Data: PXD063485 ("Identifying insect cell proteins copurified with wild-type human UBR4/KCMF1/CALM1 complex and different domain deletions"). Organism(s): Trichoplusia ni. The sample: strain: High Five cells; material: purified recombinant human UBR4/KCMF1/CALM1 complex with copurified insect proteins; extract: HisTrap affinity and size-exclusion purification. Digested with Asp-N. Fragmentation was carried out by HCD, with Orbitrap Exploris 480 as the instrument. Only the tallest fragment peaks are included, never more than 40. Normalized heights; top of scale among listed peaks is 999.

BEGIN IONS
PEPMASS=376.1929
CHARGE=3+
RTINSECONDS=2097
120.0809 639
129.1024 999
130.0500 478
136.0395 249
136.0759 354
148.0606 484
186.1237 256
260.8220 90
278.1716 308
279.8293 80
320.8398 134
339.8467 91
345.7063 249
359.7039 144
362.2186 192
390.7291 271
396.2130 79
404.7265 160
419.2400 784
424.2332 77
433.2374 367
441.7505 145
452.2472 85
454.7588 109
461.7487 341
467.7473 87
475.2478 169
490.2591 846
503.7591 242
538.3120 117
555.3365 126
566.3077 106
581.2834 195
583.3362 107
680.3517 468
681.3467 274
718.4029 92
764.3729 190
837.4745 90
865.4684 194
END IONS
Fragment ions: 148.0606 [y1 +E]; 555.3365 [b6]; 278.1716 [b6 2+]; 718.4029 [b7 +Y]; 359.7039 [b7 2+]; 865.4684 [b8 +F]; 433.2374 [b8 2+]; 490.2591 [b9 2+ +N]; 130.0500 [y1-H2O]; 538.3120 [b6-NH3]; 424.2332 [b8-H2O 2+]; 837.4745 [a8]; 186.1237 [int(GK)]; 419.2400 [int(VRY)]; 566.3077 [int(VRYF)]; 581.2834 [int(RYFN)]; 120.0809 [F immonium]; 136.0759 [Y immonium]
Rank 1: GGGKVRYFNE
Estimated confidence: fairly confident
Modifications: none
Calculated monoisotopic mass: 1125.5567 Da
Precursor error: +0.1 ppm
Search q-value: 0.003
Measured neutral mass: 1125.557 Da
Termini: one end was not made by the enzyme
Order not shown by the fragments: G1-R6